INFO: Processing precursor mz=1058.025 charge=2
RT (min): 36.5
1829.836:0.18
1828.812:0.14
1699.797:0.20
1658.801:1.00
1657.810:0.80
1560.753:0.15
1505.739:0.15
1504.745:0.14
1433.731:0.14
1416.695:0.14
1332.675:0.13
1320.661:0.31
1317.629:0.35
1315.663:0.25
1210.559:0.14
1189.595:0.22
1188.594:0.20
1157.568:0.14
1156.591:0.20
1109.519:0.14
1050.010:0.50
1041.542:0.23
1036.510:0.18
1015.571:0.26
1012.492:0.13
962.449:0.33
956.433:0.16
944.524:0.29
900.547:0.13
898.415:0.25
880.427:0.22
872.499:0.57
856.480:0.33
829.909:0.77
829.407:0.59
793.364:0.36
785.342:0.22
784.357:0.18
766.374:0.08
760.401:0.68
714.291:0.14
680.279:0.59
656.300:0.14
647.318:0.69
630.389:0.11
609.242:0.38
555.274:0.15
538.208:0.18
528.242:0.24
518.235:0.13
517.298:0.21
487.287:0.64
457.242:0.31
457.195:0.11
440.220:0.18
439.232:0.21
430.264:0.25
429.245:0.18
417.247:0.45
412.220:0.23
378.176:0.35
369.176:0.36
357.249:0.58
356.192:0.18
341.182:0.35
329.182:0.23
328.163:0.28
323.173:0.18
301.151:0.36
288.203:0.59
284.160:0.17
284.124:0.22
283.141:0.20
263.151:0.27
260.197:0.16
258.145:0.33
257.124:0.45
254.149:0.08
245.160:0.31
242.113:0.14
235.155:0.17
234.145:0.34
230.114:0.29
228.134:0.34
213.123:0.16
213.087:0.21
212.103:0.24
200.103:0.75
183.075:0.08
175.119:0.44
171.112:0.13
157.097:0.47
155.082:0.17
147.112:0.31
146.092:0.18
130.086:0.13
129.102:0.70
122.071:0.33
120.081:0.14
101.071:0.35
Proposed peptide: GVAQTPGSVEEDALLC(+57.02)GPVSK isolated at M+1 0.90
PTMs: carbamidomethylation on C16
Theoretical neutral mass: 2113.0361 Da
Explained intensity: 41%
Assigned peaks: Q immonium at 101.071 | a(2) at 129.102 | y(1)-NH3 at 130.086 | y(1) at 147.112 | b(2) at 157.097 | b(3) at 228.134 | y(2) at 234.145 | internal PGS at 242.113 | internal GPV at 254.149 | internal AQT-H2O at 283.141 | internal PVS at 284.160 | internal AQT at 301.151 | internal PGSV at 341.182 | b(4) at 356.192 | a(5) at 429.245 | y(4) at 430.264 | b(5)-H2O at 439.232 | b(5) at 457.242 | y(5) at 487.287 | y(6) at 647.318 | y(7) at 760.401 | y(16)++ at 829.407 | y(16)++ M+1 at 829.909 | y(9) at 944.524 | y(10)-H2O at 1041.542 | y(11) at 1188.594 | y(11) M+1 at 1189.595 | y(12) at 1317.629 | y(13) at 1416.695 | y(15) at 1560.753 | y(16) at 1657.810 | y(16) M+1 at 1658.801

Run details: The sample material stems from Homo sapiens. Experimental condition: run type: fraction series; strain: MHCC97H; material: cells; health: hepatocellular carcinoma; method: Q Exactive, data-dependent LC-MS/MS. Fragmentation was carried out by HCD.